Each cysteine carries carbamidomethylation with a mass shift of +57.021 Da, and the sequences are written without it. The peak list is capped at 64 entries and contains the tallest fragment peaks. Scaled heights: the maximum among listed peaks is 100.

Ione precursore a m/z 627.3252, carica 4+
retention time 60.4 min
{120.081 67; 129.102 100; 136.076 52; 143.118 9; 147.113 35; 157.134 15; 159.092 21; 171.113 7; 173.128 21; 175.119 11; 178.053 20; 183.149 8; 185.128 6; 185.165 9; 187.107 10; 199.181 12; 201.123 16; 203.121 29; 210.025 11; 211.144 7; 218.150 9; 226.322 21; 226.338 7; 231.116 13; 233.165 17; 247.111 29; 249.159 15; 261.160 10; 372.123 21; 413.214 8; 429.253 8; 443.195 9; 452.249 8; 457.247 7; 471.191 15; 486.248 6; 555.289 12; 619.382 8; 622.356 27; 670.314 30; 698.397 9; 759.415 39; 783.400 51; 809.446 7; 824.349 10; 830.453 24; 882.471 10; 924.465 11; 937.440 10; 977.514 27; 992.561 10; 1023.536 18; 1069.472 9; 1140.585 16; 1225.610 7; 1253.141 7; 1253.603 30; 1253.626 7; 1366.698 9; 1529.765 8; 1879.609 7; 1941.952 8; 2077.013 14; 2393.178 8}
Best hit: ISTKPRDPDNELYFAHGLFSAK (high)
Modified residues: none
Formula: C114H172N30O34
Calculated mass: 2505.2652 Da
Precursor error: +2.6 ppm
Bond coverage: 13 of 21
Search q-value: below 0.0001
Source protein: Phosphatidylinositol-specific phospholipase C, X domain containing 3 (Plcxd3, D4A1H2)
Protein's organism: Rattus norvegicus
Measured neutral mass: 2505.272 Da
Assigned peaks:
imm(F): 120.08
y1-H2O: 129.10
imm(Y): 136.08
y1: 147.11
a2: 173.13
b2: 201.12
y2: 218.15
y4: 452.25
y6: 622.36
y7: 759.42
y8: 830.45
y9: 977.51
y10: 1140.59
a11: 1225.61
b11: 1253.60
b12: 1366.70
b13: 1529.77
b17: 1941.95
y18: 2077.01
y21: 2393.18

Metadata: The biological source of the sample is Rattus norvegicus. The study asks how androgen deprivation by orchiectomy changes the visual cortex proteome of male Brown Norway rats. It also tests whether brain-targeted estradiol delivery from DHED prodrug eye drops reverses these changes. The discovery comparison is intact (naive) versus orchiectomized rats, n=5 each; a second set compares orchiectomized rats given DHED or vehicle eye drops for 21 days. Experimental condition: strain: Brown Norway; material: visual cortex. Protein digestion was performed with trypsin. Spectra from Orbitrap Exploris 480.